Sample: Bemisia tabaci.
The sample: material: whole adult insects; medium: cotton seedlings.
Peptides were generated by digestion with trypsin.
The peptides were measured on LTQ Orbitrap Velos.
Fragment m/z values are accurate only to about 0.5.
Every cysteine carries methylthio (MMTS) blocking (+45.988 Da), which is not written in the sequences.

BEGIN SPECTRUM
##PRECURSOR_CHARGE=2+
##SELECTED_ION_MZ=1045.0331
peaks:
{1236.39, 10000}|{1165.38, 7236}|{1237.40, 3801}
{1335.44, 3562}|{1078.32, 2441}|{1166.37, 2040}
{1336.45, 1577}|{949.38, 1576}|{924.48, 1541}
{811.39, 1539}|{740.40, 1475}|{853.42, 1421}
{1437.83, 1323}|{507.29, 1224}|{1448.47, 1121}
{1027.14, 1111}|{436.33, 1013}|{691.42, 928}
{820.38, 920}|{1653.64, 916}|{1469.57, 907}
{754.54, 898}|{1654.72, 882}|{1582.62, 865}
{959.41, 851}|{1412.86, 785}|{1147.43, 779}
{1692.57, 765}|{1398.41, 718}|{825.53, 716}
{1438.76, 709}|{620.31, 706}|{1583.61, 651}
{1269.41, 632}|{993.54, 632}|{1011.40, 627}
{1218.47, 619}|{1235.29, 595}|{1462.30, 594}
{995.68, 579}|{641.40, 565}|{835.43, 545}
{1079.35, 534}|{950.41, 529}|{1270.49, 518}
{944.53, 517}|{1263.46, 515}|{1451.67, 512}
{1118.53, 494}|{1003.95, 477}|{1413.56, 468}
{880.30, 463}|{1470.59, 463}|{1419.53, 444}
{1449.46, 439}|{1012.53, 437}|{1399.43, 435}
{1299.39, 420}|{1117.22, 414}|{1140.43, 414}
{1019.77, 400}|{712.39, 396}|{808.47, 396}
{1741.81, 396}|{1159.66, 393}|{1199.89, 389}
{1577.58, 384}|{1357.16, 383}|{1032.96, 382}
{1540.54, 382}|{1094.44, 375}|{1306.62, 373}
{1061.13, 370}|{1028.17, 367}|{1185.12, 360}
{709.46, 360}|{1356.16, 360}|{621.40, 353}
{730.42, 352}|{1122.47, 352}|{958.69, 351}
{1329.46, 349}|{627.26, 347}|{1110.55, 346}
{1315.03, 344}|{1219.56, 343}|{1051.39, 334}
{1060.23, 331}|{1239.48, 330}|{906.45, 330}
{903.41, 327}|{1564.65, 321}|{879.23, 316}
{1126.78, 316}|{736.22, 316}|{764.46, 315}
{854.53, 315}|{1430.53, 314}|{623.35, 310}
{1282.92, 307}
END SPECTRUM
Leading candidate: IGLIDELVASEEEALASSDK
Reliability: 0.99
Modified residues: none
Chemical formula: C89H149N21O36
Mass error: +2.0 ppm
Intensity explained: 69%
Cleavages seen: 13 of 19
Source protein: Enoyl-CoA delta isomerase 1, mitochondrial (BEMITA_LOCUS7082, A0A9P0AA67)
Organism: Bemisia tabaci
Observed mass: 2088.052 Da
Order not shown by the fragments: I1-I4, S17-K20
Ions assigned: y12 = 1236.39; y11 = 1165.38; y12 iso1 = 1237.40; y13 = 1335.44; y10 = 1078.32; y11 iso1 = 1166.37; y13 iso1 = 1336.45; y9 = 949.38; b9 = 924.48; b8 = 853.42; y5 = 507.29; y14 = 1448.47; y4 = 436.33; y7 = 691.42; y8 = 820.38; b16 = 1653.64; b14 = 1469.57; b7 = 754.54; b16 iso1 = 1654.72; b15 = 1582.62; y11-H2O = 1147.43; y16 = 1692.57; a8 = 825.53; y6 = 620.31; b15 iso1 = 1583.61; b12 = 1269.41; b10-H2O = 993.54; b10 = 1011.40; y12-H2O = 1218.47; b6 = 641.40; b8-H2O = 835.43; y10 iso1 = 1079.35; y9 iso1 = 950.41; b12 iso1 = 1270.49; b14-H2O = 1451.67; b14 iso1 = 1470.59; y14 iso1 = 1449.46; b10 iso1 = 1012.53; b11 = 1140.43; y15 = 1577.58; y6 iso1 = 621.40; b11-H2O = 1122.47; b9-H2O = 906.45; b15-H2O = 1564.65; b7-H2O = 736.22; b8 iso1 = 854.53; y14-H2O = 1430.53; b6-H2O = 623.35